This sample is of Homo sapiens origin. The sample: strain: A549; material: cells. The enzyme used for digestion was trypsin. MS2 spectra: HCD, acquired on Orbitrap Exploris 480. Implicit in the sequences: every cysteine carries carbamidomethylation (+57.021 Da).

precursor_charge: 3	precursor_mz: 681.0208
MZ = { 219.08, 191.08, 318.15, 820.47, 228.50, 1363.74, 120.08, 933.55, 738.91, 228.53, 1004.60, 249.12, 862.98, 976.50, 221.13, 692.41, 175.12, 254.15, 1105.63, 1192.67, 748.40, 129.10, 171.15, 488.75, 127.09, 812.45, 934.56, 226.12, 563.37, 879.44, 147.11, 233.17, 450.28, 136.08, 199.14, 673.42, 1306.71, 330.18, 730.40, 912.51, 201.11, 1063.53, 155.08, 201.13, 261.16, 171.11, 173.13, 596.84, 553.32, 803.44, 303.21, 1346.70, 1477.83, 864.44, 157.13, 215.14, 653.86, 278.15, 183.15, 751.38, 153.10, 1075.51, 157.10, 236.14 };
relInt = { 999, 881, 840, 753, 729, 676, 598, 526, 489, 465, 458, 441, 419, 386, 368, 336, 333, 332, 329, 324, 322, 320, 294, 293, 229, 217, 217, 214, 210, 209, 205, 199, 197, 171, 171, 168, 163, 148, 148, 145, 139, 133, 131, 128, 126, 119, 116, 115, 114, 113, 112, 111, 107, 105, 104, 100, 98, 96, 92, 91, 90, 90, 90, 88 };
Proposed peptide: MSATFIGNNTAIQELFKR
Conf.: almost certain
Calculated monoisotopic mass: 2040.0462 Da
Mass error: -2.8 ppm
Bond coverage: 10 of 17
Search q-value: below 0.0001
Protein: Tubulin beta-8 chain (TUBB8, Q3ZCM7)
Protein positions: 363-380
Organism: Homo sapiens
Neutral mass: 2040.041 Da
Ion assignments:
ion	m/z
b2	219.08
a2	191.08
y6	820.47
imm F	120.08
y7	933.55
y8	1004.60
y5	692.41
y1	175.12
y9	1105.63
y4	563.37
y3	450.28
y9^2	553.32
y6-NH3	803.44
y2	303.21